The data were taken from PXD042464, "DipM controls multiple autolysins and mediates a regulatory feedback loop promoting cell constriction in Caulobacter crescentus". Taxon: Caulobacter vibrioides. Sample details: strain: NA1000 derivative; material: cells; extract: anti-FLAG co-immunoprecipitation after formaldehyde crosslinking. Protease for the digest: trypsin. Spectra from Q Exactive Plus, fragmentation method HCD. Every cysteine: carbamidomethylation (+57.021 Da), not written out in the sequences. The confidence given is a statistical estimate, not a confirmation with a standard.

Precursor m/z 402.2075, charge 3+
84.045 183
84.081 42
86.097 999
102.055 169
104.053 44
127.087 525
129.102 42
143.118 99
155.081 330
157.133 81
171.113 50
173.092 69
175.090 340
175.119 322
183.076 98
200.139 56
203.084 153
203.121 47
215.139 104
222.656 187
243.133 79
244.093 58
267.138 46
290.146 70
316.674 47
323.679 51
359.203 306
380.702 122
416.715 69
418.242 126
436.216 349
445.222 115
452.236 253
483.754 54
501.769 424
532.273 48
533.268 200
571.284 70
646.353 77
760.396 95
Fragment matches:
- 175.119: y1
- 222.656: y3++
- 359.203: y6++
- 416.715: y7++
- 452.236: y8++
- 501.769: y9++
- 203.084: b2
- 175.090: a2
- 143.118: internal VA-CO
- 171.113: internal VA
- 86.097: immonium L/I
- 104.053: immonium M
First choice: AMVADSADLRR
P(correct): 99%
Calculated monoisotopic mass: 1203.6030 Da; Error: -1.9 ppm; Intensity explained: 49%; Bond coverage: 6 of 10; Protein: ATP synthase subunit delta (atpH, B8H5I3); Location: 40-50; Organism: Caulobacter vibrioides; Observed mass: 1203.601 Da; Residues the ladder does not order: A1-M2, S6-D8, L9-R10
Probable co-eluting peptide: EALENLDKDR, charge 3, m/z 401.54; its peaks: y2 290.146, y3 418.242, y4 533.268, y5 646.353, y6 760.396